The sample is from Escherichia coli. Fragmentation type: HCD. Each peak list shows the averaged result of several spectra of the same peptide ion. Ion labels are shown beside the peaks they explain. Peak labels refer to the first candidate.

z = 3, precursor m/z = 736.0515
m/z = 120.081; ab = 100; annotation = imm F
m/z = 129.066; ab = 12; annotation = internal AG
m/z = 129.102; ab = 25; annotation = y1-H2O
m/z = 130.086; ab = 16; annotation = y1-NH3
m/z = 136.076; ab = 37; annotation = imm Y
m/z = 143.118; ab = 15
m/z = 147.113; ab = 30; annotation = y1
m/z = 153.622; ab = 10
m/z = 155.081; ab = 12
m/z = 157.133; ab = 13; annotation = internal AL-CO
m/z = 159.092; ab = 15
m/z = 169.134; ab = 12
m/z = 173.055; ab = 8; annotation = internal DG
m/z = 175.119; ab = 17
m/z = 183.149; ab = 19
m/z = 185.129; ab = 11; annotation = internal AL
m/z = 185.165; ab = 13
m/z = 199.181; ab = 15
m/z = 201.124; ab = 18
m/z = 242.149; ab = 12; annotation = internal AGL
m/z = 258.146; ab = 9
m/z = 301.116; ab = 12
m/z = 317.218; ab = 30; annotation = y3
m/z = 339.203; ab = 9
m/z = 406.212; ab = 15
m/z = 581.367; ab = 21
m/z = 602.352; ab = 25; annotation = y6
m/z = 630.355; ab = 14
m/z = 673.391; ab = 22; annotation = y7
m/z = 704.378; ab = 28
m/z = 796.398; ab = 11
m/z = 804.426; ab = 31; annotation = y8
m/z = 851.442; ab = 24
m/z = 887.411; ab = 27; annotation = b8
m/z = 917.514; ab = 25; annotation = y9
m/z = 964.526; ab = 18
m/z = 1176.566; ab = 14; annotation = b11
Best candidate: PAANPYLC(cam)FAALLMAGLDGIK, 90%
Modified residues: carbamidomethylation on C8; Calculated monoisotopic mass: 2205.1326 Da; Intensity explained: 59%; Source protein: Glutamine synthetase (glnA, P0A9C5); Protein's organism: Escherichia coli; Order taken from the database: P1-C8, F9-A11, G16-D18, G19-I20